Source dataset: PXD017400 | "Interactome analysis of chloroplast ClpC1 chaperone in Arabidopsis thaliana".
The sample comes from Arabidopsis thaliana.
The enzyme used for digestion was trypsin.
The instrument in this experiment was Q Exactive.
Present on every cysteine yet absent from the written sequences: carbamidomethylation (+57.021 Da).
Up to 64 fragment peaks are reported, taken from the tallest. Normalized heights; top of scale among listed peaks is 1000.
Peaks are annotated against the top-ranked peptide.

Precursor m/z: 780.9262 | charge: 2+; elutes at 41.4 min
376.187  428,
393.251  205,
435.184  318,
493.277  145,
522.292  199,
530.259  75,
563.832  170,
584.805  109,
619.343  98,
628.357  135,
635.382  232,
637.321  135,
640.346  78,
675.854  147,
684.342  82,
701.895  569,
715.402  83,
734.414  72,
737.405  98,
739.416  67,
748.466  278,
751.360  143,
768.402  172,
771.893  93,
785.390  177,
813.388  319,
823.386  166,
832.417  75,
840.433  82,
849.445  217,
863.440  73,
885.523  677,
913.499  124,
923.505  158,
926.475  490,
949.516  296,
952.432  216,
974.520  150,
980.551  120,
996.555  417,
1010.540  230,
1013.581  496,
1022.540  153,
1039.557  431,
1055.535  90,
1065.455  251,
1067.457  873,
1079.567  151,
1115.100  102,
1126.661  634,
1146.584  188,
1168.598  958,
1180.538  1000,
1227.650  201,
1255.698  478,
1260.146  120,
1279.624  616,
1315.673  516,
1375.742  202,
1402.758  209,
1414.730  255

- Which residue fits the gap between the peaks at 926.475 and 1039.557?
  The separation is 113.082, consistent with leucine or isoleucine (L/I) at residue mass 113.084.

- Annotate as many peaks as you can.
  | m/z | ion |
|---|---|
| 393.251 | y3 +FVK |
| 522.292 | y4 +E |
| 635.382 | y5 +L |
| 748.466 | y6 +L |
| 885.523 | y7 +H |
| 1013.581 | y8 +Q |
| 1126.661 | y9 +L |
| 563.832 | y9(2+) |
| 1255.698 | y10 +E |
| 628.357 | y10(2+) |
| 1402.758 | y11 +F |
| 701.895 | y11(2+) |
| 737.405 | y12(2+) +A |
| 435.184 | b4 |
| 813.388 | b7 +LQH |
| 926.475 | b8 +L |
| 1039.557 | b9 +L |
| 1168.598 | b10 +E |
| 584.805 | b10(2+) |
| 1315.673 | b11 +F |
| 1414.730 | b12 +V |
| 996.555 | y8-NH3 |
| 619.343 | y10-H2O(2+) |
| 530.259 | b5-H2O |
| 1022.540 | b9-NH3 |
| 785.390 | a7 |
| 376.187 | internal-EFV |
| 493.277 | internal-HLLE |

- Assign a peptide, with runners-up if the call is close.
  SAFELQHLLEFVK [99%]

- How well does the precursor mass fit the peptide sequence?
  We calculate m/z 780.9247, so the error is +2.0 ppm.

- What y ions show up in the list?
  y3, y4, y5, y6, y7, y8, y9, y10, y11 and y12.

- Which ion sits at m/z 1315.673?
  The signal at m/z 1315.673 is annotated b11: the first 11 residues (SAFELQHLLEF), charge 1+.

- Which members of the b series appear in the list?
  b4, b7, b8, b9, b10, b11 and b12.